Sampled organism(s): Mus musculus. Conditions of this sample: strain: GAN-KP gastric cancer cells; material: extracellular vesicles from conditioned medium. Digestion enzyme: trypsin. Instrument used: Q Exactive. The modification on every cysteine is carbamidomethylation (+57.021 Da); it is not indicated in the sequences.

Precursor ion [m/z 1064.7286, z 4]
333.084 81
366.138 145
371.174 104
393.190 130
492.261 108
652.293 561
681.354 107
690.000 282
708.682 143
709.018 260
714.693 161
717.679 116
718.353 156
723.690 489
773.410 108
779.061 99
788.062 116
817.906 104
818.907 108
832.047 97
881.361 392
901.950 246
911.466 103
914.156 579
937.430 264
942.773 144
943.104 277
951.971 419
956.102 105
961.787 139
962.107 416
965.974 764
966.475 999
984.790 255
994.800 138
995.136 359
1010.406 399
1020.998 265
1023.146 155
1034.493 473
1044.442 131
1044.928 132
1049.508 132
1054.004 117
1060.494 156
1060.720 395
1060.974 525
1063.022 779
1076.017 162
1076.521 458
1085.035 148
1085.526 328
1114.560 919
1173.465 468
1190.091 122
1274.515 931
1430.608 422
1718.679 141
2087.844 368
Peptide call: TRHPEMLLRPENCPAQHTPICGDDGVTYENDCVMSR - 90%
Modified residues: only the fixed ones | Elemental formula: C174H275N55O60S5 | Monoisotopic mass: 4254.8762 Da | Matched intensity: 54% | Residues whose order the peaks leave open: T1-P4, E5-C13, P14-A15, P19-I20, C21-D24, N30-D31, C32-V33, M34-R36
Annotation:
- 393.190: y3
- 652.293: y5
- 881.361: y7
- 1010.406: y8
- 1173.465: y9
- 1274.515: y10
- 1430.608: y12
- 2087.844: y18
- 1044.442: y18++
- 492.261: b4
- 817.906: b13++
- 901.950: b15++
- 965.974: b16++
- 1034.493: b17++
- 690.000: b17+++
- 1085.035: b18++
- 723.690: b18+++
- 1190.091: b20++
- 942.773: b24+++
- 961.787: b25+++
- 994.800: b26+++
- 1076.017: b18-H2O++
- 1076.521: b18-NH3++
- 371.174: internal PIC
- 943.104: b24+++ M+1
- 966.475: b16++ M+1
- 995.136: b26+++ M+1